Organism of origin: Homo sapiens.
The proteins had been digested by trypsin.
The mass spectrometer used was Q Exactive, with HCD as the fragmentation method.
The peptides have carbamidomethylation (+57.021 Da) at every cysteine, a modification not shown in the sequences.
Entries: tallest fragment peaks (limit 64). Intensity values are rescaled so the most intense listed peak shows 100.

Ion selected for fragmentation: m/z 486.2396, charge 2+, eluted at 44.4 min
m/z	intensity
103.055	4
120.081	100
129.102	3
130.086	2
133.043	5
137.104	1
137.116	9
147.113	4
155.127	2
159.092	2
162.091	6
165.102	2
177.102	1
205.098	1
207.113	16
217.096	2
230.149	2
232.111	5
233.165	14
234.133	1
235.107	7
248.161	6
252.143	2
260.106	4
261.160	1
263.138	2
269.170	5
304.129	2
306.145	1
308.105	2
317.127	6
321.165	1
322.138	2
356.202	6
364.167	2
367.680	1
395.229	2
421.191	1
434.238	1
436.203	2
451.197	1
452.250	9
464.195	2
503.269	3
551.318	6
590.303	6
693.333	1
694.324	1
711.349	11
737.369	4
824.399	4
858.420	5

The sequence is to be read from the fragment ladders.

For the precursor at m/z 486.2396 in charge state 2+, the neutral mass is 970.465 Da.

The y-ion series, read from the C-terminus, with a start of 19.018 (water plus a proton):
y1 155.127: +136.109 = K(+8.01)
y2 269.170: +114.043 = N
y3 356.202: +87.032 = S
y4 503.269: +147.067 = F
y5 590.303: +87.034 = S
y6 737.369: +147.066 = F
y7 824.399: +87.030 = S
Interval from the last y ion to the full peptide (MH+): 147.07 = F

The matched peptide reads FSFSFSNK[Label:13C(6)15N(2)] and has a calculated mass of 970.464 Da.

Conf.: 0.99
Matched peaks:
120.081,immonium F
137.116,y_1-H2O
155.127,y_1
207.113,a_2
217.096,b_2-H2O
235.107,b_2
269.170,y_2
304.129,int SFS-H2O
322.138,int SFS
356.202,y_3
364.167,b_3-H2O
451.197,b_4-H2O
503.269,y_4
590.303,y_5
737.369,y_6
824.399,y_7